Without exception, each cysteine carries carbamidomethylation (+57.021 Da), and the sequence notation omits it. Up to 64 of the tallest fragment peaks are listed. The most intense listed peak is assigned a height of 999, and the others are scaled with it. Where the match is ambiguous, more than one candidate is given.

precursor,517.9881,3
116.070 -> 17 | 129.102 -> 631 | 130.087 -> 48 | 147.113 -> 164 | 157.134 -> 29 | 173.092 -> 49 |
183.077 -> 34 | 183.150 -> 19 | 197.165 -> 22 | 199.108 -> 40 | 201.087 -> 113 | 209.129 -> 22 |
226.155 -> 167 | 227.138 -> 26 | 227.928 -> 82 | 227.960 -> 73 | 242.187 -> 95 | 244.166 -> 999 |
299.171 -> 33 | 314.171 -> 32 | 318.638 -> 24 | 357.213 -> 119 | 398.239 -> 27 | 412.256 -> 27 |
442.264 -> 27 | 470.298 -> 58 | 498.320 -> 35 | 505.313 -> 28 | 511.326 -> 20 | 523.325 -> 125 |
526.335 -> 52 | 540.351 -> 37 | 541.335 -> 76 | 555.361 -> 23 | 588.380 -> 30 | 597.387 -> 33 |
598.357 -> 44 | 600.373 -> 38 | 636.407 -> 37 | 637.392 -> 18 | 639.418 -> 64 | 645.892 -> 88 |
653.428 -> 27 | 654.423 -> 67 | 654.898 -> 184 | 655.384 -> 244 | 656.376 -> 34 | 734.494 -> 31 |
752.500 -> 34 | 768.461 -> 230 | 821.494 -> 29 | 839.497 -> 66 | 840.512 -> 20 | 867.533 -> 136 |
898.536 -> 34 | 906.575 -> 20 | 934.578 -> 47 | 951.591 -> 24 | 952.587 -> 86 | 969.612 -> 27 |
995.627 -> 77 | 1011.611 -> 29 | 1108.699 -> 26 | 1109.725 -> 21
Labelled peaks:
mz,ion
129.102,y1-18
130.087,y1-17
147.113,y1
173.092,a2
183.077,b2-18
201.087,b2
226.155,y2-18
227.138,y2-17
242.187,internal LK
244.166,y2
299.171,internal LGGA
314.171,b3
357.213,internal KLD
412.256,y8-18^2
442.264,b4
470.298,internal LKLD
523.325,b5-18
541.335,b5
588.380,b12-18^2
597.387,b12^2
600.373,y5
636.407,b6-18
637.392,b6-17
645.892,b13-18^2
654.423,b6
654.898,b13^2
768.461,b8
821.494,b9-18
839.497,b9
898.536,y9
934.578,b10-18
952.587,b10
1011.611,y10
Likeliest peptide: EALKVLGGALKLDPK (near certain)
Modified residues: none
Chemical formula: C71H126N18O20
Precursor mass error: +1.9 ppm
Explained intensity: 74%
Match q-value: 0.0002
Observed mass: 1550.942 Da

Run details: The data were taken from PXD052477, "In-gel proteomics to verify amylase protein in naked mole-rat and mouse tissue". The study's record names Mus musculus and Heterocephalus glaber. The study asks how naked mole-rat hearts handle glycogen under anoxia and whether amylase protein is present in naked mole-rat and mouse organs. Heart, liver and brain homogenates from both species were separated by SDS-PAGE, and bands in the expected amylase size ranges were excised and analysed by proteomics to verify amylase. enzyme=trypsin. Instrument used: Orbitrap Exploris 480. Fragmentation used: HCD.